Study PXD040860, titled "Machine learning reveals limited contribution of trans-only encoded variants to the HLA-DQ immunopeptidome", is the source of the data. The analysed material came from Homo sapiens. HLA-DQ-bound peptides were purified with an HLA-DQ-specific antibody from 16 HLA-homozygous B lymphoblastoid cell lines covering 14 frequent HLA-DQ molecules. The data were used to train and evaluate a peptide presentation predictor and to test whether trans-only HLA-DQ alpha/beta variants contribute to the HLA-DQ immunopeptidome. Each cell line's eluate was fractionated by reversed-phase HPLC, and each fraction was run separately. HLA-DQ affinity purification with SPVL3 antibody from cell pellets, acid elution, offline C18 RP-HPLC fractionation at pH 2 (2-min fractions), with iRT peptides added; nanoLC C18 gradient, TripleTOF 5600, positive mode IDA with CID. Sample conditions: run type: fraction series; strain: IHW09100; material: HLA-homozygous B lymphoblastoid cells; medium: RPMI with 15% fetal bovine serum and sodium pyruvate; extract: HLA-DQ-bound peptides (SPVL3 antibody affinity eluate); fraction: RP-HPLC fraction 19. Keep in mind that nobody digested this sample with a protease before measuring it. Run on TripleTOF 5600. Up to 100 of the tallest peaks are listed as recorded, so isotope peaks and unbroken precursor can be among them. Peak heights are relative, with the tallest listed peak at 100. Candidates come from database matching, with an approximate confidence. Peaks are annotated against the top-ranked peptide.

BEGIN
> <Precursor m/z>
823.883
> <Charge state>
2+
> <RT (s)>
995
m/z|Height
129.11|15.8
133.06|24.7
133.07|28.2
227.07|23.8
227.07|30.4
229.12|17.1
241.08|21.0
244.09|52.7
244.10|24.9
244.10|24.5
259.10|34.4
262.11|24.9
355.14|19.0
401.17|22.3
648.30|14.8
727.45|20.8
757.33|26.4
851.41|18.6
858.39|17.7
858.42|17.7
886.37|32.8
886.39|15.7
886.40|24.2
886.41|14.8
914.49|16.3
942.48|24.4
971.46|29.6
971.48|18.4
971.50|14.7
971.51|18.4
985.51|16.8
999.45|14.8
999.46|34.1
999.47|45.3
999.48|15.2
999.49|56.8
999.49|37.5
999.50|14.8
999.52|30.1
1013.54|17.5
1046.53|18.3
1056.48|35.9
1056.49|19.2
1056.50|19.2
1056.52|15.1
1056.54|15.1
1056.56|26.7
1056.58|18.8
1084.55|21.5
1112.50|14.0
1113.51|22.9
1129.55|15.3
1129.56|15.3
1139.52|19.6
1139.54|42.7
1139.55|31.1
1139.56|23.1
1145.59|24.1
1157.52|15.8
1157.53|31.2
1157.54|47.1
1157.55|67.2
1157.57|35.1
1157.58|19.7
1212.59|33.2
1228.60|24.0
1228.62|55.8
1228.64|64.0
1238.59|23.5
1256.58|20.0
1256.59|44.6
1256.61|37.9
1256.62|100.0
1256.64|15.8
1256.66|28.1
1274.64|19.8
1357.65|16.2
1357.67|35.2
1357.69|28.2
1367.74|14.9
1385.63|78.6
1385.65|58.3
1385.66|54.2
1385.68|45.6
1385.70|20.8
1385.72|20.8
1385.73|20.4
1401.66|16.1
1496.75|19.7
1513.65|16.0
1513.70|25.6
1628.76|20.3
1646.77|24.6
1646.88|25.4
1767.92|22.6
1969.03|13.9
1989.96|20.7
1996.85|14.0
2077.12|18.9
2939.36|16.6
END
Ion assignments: 133.06 (y1+); 262.11 (y2+); 648.30 (y6+); 1046.53 (y9+); 1145.59 (y10+); 1274.64 (y11+); 244.09 (b3+); 757.33 (b7+); 886.39 (b8+); 999.48 (b9+); 1056.49 (b10+); 1157.54 (b11+); 1256.61 (b12+); 1385.65 (b13+); 355.14 (b4-H2O+); 1139.54 (b11-H2O+); 1238.59 (b12-H2O+); 858.39 (a8+); 971.48 (a9+); 1129.55 (a11+); 1228.62 (a12+); 1357.65 (a13+); 1646.77 (parent+)
ID: GDAEEVRELGTVEEN
Confidence: very strong, 99%
Explained intensity: 23%; Bonds covered: 12 of 14; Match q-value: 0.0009; Protein's organism: Homo sapiens; Observed mass: 1645.751 Da